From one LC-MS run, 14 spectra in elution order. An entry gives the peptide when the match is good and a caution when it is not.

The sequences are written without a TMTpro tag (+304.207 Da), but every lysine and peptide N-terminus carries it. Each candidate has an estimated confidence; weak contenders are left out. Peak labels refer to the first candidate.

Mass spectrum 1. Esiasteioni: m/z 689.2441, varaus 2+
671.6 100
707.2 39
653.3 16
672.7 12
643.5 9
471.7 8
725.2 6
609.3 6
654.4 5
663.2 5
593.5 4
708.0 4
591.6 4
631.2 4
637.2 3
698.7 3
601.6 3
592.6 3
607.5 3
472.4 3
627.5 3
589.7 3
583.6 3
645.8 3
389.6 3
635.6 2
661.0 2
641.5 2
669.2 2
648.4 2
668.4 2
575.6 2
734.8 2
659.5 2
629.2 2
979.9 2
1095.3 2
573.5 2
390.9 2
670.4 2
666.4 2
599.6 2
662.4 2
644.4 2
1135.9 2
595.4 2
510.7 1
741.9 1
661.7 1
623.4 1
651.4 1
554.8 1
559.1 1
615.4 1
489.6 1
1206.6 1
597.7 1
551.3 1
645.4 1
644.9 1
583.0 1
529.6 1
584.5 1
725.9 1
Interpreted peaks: nothing assigned
Rank 1: not identified

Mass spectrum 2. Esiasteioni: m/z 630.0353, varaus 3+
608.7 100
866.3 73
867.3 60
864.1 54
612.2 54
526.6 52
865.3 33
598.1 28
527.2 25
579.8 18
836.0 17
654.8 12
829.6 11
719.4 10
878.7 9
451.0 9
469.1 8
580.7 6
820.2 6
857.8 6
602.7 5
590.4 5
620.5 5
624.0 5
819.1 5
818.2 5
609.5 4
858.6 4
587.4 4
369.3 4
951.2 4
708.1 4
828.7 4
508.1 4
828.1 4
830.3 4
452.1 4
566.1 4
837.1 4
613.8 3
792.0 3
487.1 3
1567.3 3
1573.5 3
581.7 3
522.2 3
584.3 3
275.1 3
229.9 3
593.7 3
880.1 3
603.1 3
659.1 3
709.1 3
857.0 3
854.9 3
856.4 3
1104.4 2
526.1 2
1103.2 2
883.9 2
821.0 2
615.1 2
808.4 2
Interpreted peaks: 451.0 [y1], 708.1 [y3], 836.0 [y4], 951.2 [y5], 808.4 [b2], 469.1 [b3++], 526.6 [b4++], 654.8 [b6++], 719.4 [b7++], 818.2 [y4-H2O], 624.0 [precursor-H2O+++], 452.1 [y1 isotope], 837.1 [y4 isotope]
Rank 1: KAEDQQEK
Estimated confidence: 90%
Calculated monoisotopic mass: 1887.0883 Da

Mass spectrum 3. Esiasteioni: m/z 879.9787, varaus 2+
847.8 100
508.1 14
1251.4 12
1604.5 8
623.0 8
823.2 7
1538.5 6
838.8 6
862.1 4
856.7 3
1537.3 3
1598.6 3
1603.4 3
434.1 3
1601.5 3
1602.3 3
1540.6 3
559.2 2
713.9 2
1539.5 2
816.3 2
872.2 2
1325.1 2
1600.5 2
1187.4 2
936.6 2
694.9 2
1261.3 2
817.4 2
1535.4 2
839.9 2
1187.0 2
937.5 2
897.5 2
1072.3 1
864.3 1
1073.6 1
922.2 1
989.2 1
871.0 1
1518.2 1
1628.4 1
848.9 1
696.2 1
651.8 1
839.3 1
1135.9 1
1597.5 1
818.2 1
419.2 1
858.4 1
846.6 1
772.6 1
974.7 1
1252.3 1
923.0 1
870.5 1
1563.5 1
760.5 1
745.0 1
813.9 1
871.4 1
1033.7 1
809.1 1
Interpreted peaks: 508.1 [y2], 623.0 [y3], 823.2 [y5], 1251.4 [b8], 1252.3 [b8 isotope]
Rank 1: EM[Oxidation]QQVTVDGK
Estimated confidence: 45%

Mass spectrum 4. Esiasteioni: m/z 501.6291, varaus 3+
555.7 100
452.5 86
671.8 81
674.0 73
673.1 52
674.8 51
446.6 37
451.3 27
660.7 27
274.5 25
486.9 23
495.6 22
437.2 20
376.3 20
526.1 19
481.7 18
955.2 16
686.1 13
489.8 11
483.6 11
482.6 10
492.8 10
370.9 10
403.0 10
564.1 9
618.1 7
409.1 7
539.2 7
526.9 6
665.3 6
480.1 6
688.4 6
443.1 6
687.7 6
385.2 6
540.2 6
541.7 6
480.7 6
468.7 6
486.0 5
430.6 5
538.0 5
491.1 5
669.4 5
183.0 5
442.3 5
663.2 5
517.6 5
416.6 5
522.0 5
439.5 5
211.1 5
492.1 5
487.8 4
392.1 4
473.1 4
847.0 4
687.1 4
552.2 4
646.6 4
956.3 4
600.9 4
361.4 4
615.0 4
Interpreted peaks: nothing assigned
Rank 1: none found

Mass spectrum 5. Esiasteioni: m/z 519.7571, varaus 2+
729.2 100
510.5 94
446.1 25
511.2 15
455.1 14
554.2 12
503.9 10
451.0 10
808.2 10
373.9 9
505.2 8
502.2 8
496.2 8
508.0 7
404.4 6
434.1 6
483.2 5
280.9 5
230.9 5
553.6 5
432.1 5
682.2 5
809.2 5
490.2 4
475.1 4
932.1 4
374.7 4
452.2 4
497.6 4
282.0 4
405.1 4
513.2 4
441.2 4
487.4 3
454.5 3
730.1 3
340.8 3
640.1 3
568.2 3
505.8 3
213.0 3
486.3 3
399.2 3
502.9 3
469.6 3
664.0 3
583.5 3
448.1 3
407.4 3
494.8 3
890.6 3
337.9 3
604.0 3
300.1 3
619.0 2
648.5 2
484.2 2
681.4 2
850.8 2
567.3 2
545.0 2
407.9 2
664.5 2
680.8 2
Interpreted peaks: nothing assigned
Rank 1: no confident match

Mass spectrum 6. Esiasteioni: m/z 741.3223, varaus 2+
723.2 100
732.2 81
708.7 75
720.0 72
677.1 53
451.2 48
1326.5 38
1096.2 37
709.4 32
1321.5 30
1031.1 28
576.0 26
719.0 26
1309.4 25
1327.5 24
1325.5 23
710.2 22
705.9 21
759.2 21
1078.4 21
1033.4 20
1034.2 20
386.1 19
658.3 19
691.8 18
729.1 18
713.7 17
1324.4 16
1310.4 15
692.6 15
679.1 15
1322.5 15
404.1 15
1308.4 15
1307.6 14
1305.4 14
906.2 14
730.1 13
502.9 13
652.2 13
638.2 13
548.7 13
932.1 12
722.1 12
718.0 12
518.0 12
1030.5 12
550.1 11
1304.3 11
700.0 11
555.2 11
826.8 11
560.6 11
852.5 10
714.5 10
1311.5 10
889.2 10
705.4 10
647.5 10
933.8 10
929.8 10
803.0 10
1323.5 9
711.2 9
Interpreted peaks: nothing assigned
Rank 1: unassigned

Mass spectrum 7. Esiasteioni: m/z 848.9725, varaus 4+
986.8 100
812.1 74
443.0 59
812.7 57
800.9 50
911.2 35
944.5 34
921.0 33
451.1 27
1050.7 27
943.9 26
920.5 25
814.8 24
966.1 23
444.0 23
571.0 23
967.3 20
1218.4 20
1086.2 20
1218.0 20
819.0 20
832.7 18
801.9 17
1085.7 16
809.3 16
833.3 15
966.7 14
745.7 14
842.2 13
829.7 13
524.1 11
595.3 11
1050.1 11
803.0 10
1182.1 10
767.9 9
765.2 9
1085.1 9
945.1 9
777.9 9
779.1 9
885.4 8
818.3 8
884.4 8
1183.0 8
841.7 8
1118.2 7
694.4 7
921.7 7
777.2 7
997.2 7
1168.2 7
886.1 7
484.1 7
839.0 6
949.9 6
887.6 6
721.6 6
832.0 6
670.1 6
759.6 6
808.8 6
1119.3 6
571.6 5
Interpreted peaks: nothing assigned
Rank 1: not identified

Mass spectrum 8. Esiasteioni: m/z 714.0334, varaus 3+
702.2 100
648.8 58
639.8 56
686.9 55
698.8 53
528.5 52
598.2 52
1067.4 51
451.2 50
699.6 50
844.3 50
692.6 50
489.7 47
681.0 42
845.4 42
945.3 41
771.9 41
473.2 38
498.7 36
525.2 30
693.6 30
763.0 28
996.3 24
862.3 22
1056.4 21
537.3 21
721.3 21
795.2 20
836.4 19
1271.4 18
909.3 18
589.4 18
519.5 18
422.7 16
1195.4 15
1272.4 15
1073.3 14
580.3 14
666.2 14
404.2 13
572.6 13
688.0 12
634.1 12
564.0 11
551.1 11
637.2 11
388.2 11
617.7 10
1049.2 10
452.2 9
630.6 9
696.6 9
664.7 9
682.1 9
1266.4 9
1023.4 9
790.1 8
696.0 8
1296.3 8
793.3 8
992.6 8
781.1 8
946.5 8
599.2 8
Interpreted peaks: nothing assigned
Rank 1: no peptide assigned

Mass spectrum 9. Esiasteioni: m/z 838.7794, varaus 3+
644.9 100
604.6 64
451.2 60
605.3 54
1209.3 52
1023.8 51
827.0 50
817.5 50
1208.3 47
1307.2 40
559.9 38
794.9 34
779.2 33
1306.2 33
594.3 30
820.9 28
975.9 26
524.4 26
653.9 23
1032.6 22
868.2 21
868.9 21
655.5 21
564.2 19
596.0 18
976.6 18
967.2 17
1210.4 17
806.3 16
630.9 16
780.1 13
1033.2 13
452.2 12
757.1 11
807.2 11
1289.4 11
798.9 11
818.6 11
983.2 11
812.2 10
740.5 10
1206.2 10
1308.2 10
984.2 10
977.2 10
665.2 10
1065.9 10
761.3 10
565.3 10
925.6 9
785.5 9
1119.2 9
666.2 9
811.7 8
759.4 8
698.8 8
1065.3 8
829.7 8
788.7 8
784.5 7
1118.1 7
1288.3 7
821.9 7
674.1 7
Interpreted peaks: nothing assigned
Rank 1: no peptide assigned

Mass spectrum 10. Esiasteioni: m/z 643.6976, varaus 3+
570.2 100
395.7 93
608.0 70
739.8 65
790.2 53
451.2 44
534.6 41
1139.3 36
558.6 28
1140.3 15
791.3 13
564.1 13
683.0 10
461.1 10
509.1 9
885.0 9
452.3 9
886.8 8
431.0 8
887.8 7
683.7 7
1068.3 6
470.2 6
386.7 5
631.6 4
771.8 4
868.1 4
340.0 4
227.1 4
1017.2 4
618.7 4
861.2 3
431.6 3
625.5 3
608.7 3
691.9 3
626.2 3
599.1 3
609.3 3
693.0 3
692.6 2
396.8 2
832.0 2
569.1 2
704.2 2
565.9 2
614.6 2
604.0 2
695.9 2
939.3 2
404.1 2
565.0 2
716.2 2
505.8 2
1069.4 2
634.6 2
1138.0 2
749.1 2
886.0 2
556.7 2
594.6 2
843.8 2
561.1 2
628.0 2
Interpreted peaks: 451.2 [y1], 564.1 [y2], 790.2 [y4], 395.7 [y4++], 861.2 [y5], 868.1 [b5], 939.3 [b6], 470.2 [b6++], 1068.3 [b7], 534.6 [b7++], 1139.3 [b8], 570.2 [b8++], 618.7 [b9++], 683.0 [b10++], 739.8 [b11++], 749.1 [b4-H2O], 461.1 [b6-H2O++], 452.3 [y1 isotope], 565.0 [y2 isotope], 791.3 [y4 isotope], 1069.4 [b7 isotope], 1140.3 [b8 isotope]
Rank 1: IDAYTAEAPELK
Estimated confidence: 98%
Calculated monoisotopic mass: 1928.0752 Da

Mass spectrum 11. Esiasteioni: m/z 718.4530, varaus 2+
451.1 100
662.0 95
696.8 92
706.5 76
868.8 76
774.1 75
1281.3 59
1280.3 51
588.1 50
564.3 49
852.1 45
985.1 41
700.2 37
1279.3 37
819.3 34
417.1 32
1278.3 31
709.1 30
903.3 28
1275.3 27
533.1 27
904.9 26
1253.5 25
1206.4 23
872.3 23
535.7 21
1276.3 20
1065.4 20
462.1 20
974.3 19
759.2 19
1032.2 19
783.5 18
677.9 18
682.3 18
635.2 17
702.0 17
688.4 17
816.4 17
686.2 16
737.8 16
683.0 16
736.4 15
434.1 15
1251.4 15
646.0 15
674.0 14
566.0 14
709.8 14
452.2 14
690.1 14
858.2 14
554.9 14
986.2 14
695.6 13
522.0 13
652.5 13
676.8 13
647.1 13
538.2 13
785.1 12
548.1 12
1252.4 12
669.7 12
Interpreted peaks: 451.1 [y1], 564.3 [y2], 774.1 [y4], 662.0 [b3], 759.2 [b4], 872.3 [b5], 985.1 [b6], 434.1 [b1 or y1-NH3], 709.1 [precursor-H2O++], 452.2 [y1 isotope], 986.2 [b6 isotope]
Rank 1: EEVPILK
Estimated confidence: 35%

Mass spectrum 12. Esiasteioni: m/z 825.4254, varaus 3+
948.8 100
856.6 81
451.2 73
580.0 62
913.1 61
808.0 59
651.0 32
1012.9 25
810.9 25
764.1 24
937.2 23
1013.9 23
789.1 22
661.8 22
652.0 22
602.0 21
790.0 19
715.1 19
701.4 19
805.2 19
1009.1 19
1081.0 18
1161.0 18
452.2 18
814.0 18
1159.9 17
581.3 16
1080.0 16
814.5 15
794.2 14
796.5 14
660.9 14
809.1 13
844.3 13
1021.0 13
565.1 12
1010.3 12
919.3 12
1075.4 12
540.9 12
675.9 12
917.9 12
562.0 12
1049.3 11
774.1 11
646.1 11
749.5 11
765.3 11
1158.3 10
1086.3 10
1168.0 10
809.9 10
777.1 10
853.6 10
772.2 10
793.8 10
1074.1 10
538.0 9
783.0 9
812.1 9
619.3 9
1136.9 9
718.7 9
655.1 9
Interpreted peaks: nothing assigned
Rank 1: not identified

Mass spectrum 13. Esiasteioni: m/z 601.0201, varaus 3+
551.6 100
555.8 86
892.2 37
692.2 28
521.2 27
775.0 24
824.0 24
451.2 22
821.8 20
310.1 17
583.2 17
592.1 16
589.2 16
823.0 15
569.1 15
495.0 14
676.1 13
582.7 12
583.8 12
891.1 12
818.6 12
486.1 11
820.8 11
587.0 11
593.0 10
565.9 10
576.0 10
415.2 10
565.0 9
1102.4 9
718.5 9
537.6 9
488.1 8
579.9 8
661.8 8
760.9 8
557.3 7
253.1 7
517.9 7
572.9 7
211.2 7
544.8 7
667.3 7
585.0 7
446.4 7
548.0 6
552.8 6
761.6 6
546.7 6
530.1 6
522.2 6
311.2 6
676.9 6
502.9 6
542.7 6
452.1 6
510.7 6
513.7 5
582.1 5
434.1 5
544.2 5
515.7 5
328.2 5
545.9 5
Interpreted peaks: nothing assigned
Rank 1: no reliable match

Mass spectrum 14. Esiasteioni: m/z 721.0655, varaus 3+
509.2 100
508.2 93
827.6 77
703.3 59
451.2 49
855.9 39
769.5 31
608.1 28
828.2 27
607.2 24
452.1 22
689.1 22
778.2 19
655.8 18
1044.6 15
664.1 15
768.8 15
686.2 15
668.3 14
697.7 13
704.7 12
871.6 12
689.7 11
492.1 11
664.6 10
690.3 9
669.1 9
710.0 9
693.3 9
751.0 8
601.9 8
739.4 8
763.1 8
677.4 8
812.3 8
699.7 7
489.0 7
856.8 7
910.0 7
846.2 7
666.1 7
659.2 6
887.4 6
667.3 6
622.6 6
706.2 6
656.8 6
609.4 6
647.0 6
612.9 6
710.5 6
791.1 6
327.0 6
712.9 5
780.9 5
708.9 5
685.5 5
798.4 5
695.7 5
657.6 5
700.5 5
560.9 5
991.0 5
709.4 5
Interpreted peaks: nothing assigned
Rank 1: unassigned

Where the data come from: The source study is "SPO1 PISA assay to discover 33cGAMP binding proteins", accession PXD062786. Taxon: Bacillus phage SPO1. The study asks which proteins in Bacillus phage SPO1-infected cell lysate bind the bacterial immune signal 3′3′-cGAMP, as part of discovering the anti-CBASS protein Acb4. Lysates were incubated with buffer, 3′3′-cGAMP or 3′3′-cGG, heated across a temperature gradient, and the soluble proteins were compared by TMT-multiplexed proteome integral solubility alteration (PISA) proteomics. Infected lysate plus ligand (200 µM) heated 48–58 °C; soluble fraction reduced, alkylated, precipitated, trypsin/LysC digested, TMTpro 16-plex labelled, pooled, high-pH fractionated (6); Orbitrap Eclipse with FAIMS, 180-min nanoLC, SPS-MS3 quantification. Sample details: material: phage-infected cell lysate; extract: soluble protein after heat treatment (PISA); multiplexed conditions: buffer control, 3′3′-cGAMP 200 µM, 3′3′-cGG 200 µM; heat gradient 48–58 °C. The proteins were cleaved with trypsin. Acquisition details: instrument Orbitrap Eclipse, fragmentation CID. Fragment tolerance: 0.5 m/z.